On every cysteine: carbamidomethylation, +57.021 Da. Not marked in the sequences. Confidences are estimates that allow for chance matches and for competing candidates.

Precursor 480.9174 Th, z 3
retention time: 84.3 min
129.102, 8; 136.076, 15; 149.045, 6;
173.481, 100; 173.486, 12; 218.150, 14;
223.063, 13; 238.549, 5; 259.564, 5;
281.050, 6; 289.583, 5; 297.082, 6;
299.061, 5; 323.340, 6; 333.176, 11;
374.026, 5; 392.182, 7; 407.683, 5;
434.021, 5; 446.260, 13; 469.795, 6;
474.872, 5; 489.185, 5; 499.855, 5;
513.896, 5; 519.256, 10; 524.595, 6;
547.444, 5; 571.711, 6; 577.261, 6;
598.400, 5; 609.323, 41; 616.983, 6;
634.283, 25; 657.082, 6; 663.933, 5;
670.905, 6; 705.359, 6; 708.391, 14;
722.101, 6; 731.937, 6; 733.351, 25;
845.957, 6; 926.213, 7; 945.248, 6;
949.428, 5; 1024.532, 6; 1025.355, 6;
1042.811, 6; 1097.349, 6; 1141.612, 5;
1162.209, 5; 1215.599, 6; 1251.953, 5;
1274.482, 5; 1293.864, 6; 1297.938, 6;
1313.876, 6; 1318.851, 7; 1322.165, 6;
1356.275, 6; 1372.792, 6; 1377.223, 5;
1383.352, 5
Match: KN(+0.98)GFADVVYLDAK - strong
PTMs: deamidation on N2 | Calculated mass: 1439.7296 Da | Mass error: +0.5 ppm | Bond coverage: 7 of 12 | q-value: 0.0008 | Protein: Branched-chain-amino-acid aminotransferase (CHLRE_05g245900v5, A0A2K3DS60) | Species: Chlamydomonas reinhardtii | Precursor neutral mass: 1439.730 Da | Residues whose order the peaks leave open: K1-A5, A12-K13
Explained peaks: 218.150 (y2), 333.176 (y3), 446.260 (y4), 609.323 (y5), 708.391 (y6), 519.256 (b5), 634.283 (b6), 733.351 (b7), 129.102 (y1-H2O), 705.359 (a7), 392.182 (int(YLD)), 136.076 (imm Y)

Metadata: Sample from Chlamydomonas reinhardtii. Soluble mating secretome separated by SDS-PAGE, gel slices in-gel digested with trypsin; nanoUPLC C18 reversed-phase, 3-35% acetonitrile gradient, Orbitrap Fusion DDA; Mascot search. Proteolysis: trypsin. The fragmentation method was HCD, and the measurements were made on Orbitrap Fusion.